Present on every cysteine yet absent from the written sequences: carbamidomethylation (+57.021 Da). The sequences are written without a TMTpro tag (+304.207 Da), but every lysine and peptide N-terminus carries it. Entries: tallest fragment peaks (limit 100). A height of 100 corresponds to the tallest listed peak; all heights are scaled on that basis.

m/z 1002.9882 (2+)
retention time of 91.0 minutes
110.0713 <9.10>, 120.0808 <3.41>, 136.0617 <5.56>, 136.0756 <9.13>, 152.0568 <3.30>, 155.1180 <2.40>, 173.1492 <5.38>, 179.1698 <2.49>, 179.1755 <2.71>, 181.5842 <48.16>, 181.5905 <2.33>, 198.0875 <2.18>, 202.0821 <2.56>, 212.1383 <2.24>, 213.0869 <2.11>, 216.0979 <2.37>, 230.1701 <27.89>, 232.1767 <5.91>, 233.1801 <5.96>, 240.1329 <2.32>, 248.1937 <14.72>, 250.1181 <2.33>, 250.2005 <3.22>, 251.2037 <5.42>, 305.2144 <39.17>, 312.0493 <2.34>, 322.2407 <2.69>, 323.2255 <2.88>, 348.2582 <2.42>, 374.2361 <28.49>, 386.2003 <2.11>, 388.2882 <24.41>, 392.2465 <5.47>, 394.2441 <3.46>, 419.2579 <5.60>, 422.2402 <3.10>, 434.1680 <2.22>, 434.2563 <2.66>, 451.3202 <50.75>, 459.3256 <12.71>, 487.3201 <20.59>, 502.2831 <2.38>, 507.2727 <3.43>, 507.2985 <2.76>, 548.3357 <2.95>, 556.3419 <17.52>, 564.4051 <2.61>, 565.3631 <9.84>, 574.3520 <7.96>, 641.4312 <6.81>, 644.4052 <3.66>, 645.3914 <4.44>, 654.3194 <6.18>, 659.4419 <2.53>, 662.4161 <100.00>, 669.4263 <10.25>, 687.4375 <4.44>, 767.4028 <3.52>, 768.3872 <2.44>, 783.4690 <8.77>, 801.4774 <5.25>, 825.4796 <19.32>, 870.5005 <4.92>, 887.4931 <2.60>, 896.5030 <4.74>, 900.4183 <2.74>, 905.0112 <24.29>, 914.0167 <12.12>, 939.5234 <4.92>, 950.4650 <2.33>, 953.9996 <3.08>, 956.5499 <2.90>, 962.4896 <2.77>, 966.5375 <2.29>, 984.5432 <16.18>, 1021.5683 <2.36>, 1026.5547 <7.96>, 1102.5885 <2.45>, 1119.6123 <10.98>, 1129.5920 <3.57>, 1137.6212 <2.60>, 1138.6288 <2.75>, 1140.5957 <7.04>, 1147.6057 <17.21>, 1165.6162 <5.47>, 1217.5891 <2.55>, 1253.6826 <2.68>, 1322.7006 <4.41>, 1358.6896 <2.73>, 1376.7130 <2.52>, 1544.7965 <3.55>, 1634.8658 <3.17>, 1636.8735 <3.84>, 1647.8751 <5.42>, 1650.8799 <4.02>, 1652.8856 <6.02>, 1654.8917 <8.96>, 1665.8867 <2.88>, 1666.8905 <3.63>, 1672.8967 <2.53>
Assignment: S(+79.97)IS(+79.97)INSNYPNK (confidence 75%); or S(+79.97)ISINS(+79.97)NYPNK (confidence 20%)
These differ only in where the modification sits.
Source protein: Calcium/calmodulin-dependent protein kinase, putative (PF3D7_1104900, Q8IIV3) | Position in protein: 23-33 | Observed mass: 2003.962 Da
Annotation under the best match: 451.3202 = y1+ | 565.3631 = y2+ | 662.4161 = y3+ | 825.4796 = y4+ | 939.5234 = y5+ | 1026.5547 = y6+ | 1140.5957 = y7+ | 1253.6826 = y8+ | 548.3357 = y2-NH3+ | 644.4052 = y3-H2O+ | 645.3914 = y3-NH3+ | 1322.7006 = y9-H3PO4+ | 487.3201 = b2-H3PO4+ | 654.3194 = b3-H3PO4+ | 767.4028 = b4-H3PO4+ | 953.9996 = precursor-H3PO4++ | 136.0756 = Y immonium | 305.2144 = tag ion

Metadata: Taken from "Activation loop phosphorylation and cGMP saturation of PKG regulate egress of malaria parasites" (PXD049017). Sample organism: Plasmodium falciparum 3D7. Conditions of this sample: strain: 3D7; material: schizonts; treatment: compound 2 for 2 h then washout for 15 min; extract: phosphopeptides (SMOAC TiO2 and Fe-NTA), high pH reversed-phase fraction; tmt mix: PKG-GFP control, pkg T695A and pkg T695E lines (rapamycin treated), 3 biological x 2 technical replicates; fraction: 4. Digestion protease: trypsin. Fragmentation was carried out by HCD, with Orbitrap Eclipse as the instrument.